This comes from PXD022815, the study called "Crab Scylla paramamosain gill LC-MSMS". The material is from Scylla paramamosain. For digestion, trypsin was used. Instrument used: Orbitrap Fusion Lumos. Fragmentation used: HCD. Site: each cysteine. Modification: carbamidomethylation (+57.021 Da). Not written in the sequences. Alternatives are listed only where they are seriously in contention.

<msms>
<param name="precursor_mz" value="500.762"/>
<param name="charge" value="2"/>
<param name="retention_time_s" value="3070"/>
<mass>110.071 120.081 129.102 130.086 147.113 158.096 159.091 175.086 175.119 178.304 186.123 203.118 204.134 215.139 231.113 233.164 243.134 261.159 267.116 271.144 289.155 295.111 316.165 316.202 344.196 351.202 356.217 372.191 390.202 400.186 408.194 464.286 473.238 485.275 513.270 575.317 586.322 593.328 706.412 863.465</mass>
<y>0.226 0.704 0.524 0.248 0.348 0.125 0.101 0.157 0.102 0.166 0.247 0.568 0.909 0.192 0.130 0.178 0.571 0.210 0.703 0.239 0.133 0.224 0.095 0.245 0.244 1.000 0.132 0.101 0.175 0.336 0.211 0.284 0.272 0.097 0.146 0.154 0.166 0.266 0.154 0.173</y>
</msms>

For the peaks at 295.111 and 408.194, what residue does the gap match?
The separation is 113.083, consistent with leucine or isoleucine (L/I) at residue mass 113.084.

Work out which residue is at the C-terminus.
Lysine, i.e. K.

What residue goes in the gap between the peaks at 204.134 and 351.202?
The separation is 147.068, consistent with phenylalanine (F) at residue mass 147.068.

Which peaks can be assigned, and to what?
- 351.202: y3
- 204.134: y2
- 120.081: Imm-F
- 267.116: a2
- 243.134: int LE
- 129.102: y1-H2O
- 147.113: y1
- 464.286: y4
- 473.238: b4-CH4SO
- 593.328: y5
- 130.086: y1-NH3
- 186.123: y2-H2O
- 344.196: b3-CH4SO
- 295.111: b2
- 408.194: b3
- 261.159: int FL
- 215.139: int LE-CO
- 233.164: int FL-CO
- 390.202: int FLE
- 586.322: b5-CH4SO
- 706.412: y6
- 575.317: y5-H2O
- 356.217: int LEI
- 231.113: b2-CH4SO
- 372.191: int FLE-H2O

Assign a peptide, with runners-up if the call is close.
  M(+15.99)FLEIFGK (0.99)

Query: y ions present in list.
y1, y2, y3, y4, y5 and y6.